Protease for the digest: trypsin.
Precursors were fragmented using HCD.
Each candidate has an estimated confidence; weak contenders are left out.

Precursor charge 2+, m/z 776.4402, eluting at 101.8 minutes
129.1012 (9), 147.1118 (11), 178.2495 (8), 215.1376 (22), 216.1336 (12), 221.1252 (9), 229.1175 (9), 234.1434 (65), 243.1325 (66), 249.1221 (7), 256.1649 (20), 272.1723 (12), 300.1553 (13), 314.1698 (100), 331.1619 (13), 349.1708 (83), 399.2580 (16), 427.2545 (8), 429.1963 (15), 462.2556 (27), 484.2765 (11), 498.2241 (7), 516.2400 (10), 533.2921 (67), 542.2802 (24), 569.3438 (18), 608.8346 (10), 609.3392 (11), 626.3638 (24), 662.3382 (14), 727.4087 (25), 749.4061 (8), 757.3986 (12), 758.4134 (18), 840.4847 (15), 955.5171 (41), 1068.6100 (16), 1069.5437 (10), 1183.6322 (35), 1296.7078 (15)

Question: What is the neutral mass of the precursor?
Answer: Using (m/z − 1.00728) × 2, the mass is 1550.866 Da.

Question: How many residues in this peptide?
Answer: A total of 15 residues.

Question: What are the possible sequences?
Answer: VGVLDIDLTGPSLPR [firm, 99%]

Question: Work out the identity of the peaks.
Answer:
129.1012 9 a2
147.1118 11 ?
178.2495 8 ?
215.1376 22 ?
216.1336 12 ?
221.1252 9 ?
229.1175 9 ?
234.1434 65 ?
243.1325 66 ?
249.1221 7 ?
256.1649 20 b3
272.1723 12 y2
300.1553 13 ?
314.1698 100 ?
331.1619 13 ?
349.1708 83 ?
399.2580 16 ?
427.2545 8 ?
429.1963 15 ?
462.2556 27 ?
484.2765 11 b5
498.2241 7 ?
516.2400 10 ?
533.2921 67 ?
542.2802 24 ?
569.3438 18 y5
608.8346 10 ?
609.3392 11 y6-17
626.3638 24 y6
662.3382 14 ?
727.4087 25 y7
749.4061 8 ?
757.3986 12 ?
758.4134 18 ?
840.4847 15 y8
955.5171 41 y9
1068.6100 16 y10
1069.5437 10 ?
1183.6322 35 y11
1296.7078 15 y12